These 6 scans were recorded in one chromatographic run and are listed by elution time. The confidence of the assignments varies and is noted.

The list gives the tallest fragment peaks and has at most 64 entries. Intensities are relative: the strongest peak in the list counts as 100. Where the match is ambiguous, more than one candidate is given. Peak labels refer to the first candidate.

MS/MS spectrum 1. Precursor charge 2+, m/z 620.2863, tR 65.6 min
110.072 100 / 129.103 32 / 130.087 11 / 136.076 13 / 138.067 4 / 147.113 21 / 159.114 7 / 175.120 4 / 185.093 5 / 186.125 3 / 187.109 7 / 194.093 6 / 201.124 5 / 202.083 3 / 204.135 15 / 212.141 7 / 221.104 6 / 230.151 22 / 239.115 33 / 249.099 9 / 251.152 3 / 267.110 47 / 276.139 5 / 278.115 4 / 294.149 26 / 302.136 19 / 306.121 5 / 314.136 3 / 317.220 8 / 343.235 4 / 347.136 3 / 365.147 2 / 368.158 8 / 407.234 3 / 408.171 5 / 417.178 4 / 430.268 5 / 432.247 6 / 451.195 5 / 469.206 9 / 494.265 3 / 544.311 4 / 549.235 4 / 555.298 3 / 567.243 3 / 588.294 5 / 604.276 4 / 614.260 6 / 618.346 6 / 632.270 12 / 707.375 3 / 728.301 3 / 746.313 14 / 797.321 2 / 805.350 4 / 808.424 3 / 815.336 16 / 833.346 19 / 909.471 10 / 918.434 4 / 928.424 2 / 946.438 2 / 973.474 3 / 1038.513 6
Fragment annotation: no assignments
Likeliest peptide: none found
Measured neutral mass: 1238.558 Da

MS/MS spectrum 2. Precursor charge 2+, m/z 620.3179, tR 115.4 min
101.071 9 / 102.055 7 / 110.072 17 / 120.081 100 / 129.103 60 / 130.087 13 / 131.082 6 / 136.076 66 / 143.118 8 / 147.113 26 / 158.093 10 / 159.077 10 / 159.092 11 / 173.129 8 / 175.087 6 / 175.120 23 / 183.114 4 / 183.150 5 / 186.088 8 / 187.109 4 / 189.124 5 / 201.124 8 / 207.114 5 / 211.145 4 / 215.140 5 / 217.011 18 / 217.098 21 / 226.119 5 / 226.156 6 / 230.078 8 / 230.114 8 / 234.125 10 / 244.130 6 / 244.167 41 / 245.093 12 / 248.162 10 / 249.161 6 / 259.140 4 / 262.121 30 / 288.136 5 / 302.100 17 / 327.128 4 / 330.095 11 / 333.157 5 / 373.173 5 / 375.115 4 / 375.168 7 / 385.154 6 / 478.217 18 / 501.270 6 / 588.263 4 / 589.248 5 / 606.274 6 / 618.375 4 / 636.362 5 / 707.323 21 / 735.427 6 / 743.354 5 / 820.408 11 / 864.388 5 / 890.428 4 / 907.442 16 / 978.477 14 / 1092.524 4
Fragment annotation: no assignments
Likeliest peptide: unidentified
Measured neutral mass: 1238.621 Da

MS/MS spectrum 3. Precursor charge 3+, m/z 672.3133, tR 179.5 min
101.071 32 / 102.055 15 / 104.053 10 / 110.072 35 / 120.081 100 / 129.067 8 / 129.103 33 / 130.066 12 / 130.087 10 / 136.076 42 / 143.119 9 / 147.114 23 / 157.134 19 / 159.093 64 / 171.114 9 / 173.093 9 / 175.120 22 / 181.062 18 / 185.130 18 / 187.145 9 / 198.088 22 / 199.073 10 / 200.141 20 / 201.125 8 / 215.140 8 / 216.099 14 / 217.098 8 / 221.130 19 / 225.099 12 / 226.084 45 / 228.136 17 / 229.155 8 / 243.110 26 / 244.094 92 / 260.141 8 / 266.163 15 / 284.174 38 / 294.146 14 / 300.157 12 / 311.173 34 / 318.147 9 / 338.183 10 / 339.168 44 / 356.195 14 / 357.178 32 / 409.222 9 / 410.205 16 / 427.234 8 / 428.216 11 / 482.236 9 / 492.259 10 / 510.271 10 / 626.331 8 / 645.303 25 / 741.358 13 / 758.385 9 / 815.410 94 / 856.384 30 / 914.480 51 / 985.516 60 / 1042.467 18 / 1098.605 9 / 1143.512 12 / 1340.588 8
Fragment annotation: no assignments
Likeliest peptide: unknown
Measured neutral mass: 2013.918 Da

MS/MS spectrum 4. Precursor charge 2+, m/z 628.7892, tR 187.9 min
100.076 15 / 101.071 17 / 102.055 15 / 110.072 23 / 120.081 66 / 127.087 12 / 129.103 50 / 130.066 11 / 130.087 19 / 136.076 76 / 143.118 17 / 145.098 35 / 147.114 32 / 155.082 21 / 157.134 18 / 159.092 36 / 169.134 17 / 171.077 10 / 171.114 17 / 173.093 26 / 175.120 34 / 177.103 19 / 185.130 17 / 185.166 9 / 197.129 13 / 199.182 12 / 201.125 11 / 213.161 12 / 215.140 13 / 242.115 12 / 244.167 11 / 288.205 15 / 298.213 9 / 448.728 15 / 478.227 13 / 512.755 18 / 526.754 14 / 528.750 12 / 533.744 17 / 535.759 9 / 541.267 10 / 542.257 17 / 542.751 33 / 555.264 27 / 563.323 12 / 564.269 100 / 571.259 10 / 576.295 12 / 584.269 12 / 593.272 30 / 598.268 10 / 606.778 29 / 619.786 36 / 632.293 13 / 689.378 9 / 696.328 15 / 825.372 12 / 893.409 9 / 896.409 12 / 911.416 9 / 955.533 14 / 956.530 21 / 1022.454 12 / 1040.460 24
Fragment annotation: no assignments
Likeliest peptide: not identified
Measured neutral mass: 1255.564 Da

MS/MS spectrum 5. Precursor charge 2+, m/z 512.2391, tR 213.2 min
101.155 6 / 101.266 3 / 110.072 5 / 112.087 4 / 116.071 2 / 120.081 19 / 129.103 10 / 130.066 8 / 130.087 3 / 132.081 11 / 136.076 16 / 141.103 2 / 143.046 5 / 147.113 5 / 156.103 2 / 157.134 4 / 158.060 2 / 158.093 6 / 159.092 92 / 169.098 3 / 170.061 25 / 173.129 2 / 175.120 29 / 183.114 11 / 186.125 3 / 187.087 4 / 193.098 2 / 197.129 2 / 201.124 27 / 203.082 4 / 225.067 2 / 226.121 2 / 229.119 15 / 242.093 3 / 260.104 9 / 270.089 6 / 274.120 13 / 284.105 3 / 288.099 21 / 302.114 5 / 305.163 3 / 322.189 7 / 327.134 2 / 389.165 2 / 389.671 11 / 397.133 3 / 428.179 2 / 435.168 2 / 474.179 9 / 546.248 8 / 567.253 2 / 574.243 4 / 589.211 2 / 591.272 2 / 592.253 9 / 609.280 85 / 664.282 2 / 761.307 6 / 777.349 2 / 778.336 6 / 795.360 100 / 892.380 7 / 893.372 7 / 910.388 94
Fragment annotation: no assignments
Likeliest peptide: no confident match
Measured neutral mass: 1022.464 Da

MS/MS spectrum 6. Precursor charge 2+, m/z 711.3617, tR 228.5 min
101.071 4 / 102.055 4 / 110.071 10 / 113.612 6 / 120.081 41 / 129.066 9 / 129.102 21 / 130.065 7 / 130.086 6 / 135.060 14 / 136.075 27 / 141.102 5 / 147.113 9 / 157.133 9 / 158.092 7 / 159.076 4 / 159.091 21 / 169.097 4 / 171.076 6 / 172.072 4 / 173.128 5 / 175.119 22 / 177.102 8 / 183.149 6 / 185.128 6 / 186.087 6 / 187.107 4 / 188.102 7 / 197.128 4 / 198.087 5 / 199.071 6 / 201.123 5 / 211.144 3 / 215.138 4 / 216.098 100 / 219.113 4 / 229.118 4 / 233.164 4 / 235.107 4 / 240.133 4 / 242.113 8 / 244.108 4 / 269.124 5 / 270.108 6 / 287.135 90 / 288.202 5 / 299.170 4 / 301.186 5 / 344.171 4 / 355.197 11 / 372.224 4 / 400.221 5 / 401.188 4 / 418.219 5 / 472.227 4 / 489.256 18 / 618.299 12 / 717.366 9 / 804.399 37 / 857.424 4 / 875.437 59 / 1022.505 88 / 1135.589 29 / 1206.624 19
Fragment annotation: 175.119 = y1 +R, 875.437 = y7, 1135.589 = y9 +FL, 1206.624 = y10 +A, 216.098 = b2 +QS, 287.135 = b3 +A, 158.092 = y1-NH3, 857.424 = y7-H2O, 198.087 = b2-H2O, 199.071 = b2-NH3, 269.124 = b3-H2O, 270.108 = b3-NH3, 101.071 = a1, 188.102 = a2, 159.076 = int. SA, 219.113 = int. AF, 102.055 = immonium E, 120.081 = immonium F
Likeliest peptide: QSAFLQSEARER
Assignment confidence: 40%
Close rivals: QSALFQSEARER (confidence 5%); something else (confidence 55%)
The order of two neighbouring residues is in doubt.
Measured neutral mass: 1420.709 Da

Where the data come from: Experimental condition: organism: human gut metagenome; material: feces; clinical group: healthy. Digest: trypsin. Measured on orbitrap (HCD).